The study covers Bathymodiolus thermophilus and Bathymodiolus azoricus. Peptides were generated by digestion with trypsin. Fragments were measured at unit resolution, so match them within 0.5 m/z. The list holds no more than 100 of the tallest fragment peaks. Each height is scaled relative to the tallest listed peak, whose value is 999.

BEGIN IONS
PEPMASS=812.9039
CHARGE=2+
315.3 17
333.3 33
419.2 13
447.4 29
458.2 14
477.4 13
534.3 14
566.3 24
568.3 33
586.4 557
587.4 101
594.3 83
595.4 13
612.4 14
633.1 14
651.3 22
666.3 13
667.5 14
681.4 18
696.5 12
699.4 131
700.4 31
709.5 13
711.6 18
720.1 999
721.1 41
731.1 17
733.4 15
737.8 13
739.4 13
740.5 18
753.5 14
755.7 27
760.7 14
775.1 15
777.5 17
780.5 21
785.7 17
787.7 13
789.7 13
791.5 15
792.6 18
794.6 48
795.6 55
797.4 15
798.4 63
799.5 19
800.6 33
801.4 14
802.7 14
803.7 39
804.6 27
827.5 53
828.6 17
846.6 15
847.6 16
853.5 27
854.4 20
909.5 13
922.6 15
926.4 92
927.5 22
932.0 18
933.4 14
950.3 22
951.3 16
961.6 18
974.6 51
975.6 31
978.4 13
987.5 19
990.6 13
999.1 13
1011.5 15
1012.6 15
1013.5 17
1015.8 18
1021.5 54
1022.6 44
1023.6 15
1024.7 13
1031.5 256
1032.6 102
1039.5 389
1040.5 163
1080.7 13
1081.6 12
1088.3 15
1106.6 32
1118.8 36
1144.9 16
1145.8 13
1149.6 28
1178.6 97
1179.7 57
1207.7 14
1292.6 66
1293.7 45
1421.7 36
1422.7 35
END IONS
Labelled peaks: 333.3 (y3 +EGK) | 586.4 (y6 +PGV) | 699.4 (y7 +I) | 827.5 (y8 +Q) | 974.6 (y9 +F) | 1031.5 (y10 +G) | 1178.6 (y11 +F) | 720.1 (y13²⁺ +PY) | 594.3 (b5) | 651.3 (b6 +G) | 798.4 (b7 +F) | 926.4 (b8 +Q) | 1039.5 (b9 +I) | 1292.6 (b12 +PGV) | 1421.7 (b13 +E) | 568.3 (y6-H2O) | 1021.5 (b9-H2O) | 566.3 (a5) | 587.4 (y6 M+1) | 595.4 (b5 M+1) | 700.4 (y7 M+1) | 799.5 (b7 M+1) | 828.6 (y8 M+1) | 927.5 (b8 M+1) | 975.6 (y9 M+1) | 1032.6 (y10 M+1) | 1040.5 (b9 M+1) | 1179.7 (y11 M+1) | 1293.7 (b12 M+1) | 1422.7 (b13 M+1)
Ranked matches:
1. DAPYFGFQIPGVEGK: 99%
Formula: C77H109N17O22
Calculated monoisotopic mass: 1623.7933 Da
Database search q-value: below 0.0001
Measured neutral mass: 1623.793 Da
Order taken from the database: D1-A2, P3-Y4, P10-V12, G14-K15